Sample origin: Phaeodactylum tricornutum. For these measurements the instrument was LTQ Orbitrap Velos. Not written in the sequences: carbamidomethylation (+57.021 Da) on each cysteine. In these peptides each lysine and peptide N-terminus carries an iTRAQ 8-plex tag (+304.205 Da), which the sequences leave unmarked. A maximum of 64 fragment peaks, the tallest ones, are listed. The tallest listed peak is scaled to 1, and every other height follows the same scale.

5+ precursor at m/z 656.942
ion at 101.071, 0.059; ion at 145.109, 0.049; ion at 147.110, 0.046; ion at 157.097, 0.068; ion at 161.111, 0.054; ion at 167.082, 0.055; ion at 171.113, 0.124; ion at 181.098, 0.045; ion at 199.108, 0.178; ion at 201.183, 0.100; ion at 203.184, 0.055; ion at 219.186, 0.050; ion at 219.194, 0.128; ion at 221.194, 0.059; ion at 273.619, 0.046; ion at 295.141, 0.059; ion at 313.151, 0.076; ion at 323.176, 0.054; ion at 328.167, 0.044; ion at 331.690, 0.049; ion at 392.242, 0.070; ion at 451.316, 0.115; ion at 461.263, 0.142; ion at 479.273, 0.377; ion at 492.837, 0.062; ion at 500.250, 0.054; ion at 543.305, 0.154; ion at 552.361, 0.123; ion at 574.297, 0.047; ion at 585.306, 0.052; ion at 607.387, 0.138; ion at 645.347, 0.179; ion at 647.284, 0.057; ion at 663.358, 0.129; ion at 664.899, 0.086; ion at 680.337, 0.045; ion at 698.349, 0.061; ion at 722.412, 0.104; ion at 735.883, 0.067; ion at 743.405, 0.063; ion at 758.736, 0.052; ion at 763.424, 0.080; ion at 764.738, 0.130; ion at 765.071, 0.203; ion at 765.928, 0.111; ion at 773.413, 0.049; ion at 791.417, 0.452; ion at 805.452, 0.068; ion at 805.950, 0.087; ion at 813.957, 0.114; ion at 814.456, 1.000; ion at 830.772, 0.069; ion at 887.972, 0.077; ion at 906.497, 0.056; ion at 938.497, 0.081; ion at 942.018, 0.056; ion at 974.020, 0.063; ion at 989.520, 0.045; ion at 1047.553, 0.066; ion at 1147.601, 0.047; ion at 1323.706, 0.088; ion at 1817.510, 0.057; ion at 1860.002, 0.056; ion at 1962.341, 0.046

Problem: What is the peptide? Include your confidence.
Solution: SSPSQPTPTFATM(ox)PSDDTQKTK - 98%

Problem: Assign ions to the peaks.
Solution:
- y1, 451.316
- y2, 552.361
- y3^2, 492.837
- y5^2, 607.387
- y6^2, 664.899
- y7^2, 722.412
- y8^2, 765.928
- y9^2, 814.456
- y9^3, 543.305
- y10^2, 887.972
- y11^2, 938.497
- y12^2, 974.020
- y13^2, 1047.553
- y15^3, 764.738
- y17^3, 830.772
- b1, 392.242
- b2, 479.273
- b4, 663.358
- b5, 791.417
- b7, 989.520
- y9-H2O^2, 805.452
- y9-NH3^2, 805.950
- y11-CH4SO^2, 906.497
- y12-CH4SO^2, 942.018
- b2-H2O, 461.263
- b4-H2O, 645.347
- b5-H2O, 773.413
- a5, 763.424
- int. PT-CO, 171.113
- int. PT-H2O, 181.098
- int. PT, 199.108
- int. PSQ-H2O, 295.141
- int. PSQ, 313.151
- immonium Q, 101.071
- y15^3+i, 765.071

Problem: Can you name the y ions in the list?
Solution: y1, y2, y3, y5, y6, y7, y8, y9, y10, y11, y12, y13, y15 and y17.

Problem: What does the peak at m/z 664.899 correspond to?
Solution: m/z 664.899 is due to y6^2, that is, the last 6 residues (DTQKTK), charge 2+.